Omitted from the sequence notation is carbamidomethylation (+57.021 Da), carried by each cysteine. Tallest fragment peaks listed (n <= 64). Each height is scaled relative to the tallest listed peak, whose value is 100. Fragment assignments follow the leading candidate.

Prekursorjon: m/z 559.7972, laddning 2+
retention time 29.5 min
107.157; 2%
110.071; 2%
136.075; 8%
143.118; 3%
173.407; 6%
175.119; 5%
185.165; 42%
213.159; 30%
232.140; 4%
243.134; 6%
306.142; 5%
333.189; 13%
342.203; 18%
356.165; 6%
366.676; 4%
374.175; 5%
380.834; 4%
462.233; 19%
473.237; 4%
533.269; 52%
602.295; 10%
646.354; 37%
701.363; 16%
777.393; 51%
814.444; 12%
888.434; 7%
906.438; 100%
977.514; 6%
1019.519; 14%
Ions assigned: 906.44 = y8, 533.27 = y5, 777.39 = y7, 185.17 = a2, 646.35 = y6, 213.16 = b2, 462.23 = y4, 342.20 = b3, 1019.52 = y9, 333.19 = y3, 888.43 = y8-H2O, 243.13 = internal LE, 356.17 = internal LEM-H2O, 175.12 = y1, 374.18 = internal LEM, 232.14 = y2
Best hit: VLEMLAETGR, probability 0.99
Modified residues: none
Molecular formula: C47H83N13O16S
Mass error: -0.3 ppm
Bond coverage: 9 of 9
Protein match: RNA polymerase-associated protein RapA (FEAC_10560, A0A0D8FVH5)
Observed mass: 1117.580 Da
Stretches of unproven order: none

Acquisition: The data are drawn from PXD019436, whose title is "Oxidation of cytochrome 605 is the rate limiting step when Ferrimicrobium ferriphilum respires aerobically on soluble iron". Organism of origin: Ferrimicrobium acidiphilum DSM 19497. Sample conditions: strain: DSM 19497; material: cells. Proteolysis: trypsin. Acquired on Orbitrap Fusion with HCD.